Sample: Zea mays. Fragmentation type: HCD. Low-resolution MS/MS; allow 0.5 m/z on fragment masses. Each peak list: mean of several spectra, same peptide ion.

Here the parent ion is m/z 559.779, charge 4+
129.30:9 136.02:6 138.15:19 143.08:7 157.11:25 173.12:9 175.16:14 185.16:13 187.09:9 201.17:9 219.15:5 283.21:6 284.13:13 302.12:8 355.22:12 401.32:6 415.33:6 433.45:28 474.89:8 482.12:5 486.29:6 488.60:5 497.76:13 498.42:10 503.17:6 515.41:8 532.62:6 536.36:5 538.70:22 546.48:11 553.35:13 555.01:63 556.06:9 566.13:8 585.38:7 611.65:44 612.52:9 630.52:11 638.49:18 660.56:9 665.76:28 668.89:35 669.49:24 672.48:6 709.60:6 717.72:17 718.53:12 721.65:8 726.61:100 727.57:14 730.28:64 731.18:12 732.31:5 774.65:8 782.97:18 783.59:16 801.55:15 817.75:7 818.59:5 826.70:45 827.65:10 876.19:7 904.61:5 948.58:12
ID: ALEGDVSLDDLNEGVRPGHSR
Posterior probability: 0.99
Modified residues: none
Calculated mass: 2235.0880 Da
Intensity explained: 47%
Order not fixed by the main ion series: A1-L2, E3-D5, G14-V15, P17-S20
Marked peaks: 157.11: a2 or y1-H2O, 175.16: y1, 185.16: b2, 355.22: y6++, 433.45: y8++, 486.29: b5, 497.76: y9++, 536.36: y5-NH3, 553.35: y5, 555.01: y10++, 585.38: b6, 611.65: y11++, 668.89: y12++, 672.48: b7, 709.60: y6, 726.61: y13++, 782.97: y14++, 826.70: y15++, 876.19: y16++